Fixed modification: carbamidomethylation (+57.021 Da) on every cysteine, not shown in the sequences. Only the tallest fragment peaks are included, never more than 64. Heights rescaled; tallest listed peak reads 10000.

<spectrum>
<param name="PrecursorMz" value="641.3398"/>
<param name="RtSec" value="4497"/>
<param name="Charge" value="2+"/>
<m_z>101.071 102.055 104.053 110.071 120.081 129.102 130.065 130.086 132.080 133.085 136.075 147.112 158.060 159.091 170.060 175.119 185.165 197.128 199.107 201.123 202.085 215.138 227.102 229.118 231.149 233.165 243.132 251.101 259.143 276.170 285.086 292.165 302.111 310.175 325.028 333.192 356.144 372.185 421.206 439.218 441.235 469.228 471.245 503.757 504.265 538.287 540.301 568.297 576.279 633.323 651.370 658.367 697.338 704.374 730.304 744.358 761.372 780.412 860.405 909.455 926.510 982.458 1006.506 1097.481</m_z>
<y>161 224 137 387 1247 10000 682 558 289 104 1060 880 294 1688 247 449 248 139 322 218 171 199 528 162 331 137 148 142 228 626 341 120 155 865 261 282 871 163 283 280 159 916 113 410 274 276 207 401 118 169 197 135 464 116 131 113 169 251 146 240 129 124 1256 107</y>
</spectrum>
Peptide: FKPEELVEYK
Match confidence: 99%
Calculated monoisotopic mass: 1280.6653 Da
Mass error: -0.2 ppm
Intensity explained: 67%
Cleavages seen: 8 of 9
Neutral mass: 1280.665 Da
Stretches of unproven order: F1-K2
Peaks accounted for:
  129.102 y1-H2O
  1006.506 y8
  120.081 immonium F
  136.075 immonium Y
  469.228 internal-PEEL
  147.112 y1
  356.144 internal-PEE
  310.175 y2
  276.170 b2
  130.086 y1-NH3
  697.338 internal-PEELVE
  503.757 y8²⁺
  568.297 internal-PEELV
  421.206 y3-H2O
  439.218 y3
  538.287 y4
  780.412 y6
  909.455 y7
  259.143 b2-NH3
  102.055 immonium E
  651.370 y5
  292.165 y2-H2O
  471.245 internal-EELV

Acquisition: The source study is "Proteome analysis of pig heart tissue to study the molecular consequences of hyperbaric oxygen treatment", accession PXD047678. Sampled organism(s): Sus scrofa domesticus. Conditions of this sample: material: heart tissue (left ventricle); treatment: control (normobaric ventilation); extract: Triton X-100 insoluble pellet (myofilaments). Cleavage enzyme: trypsin. The instrument was Q Exactive, and the fragmentation method was HCD.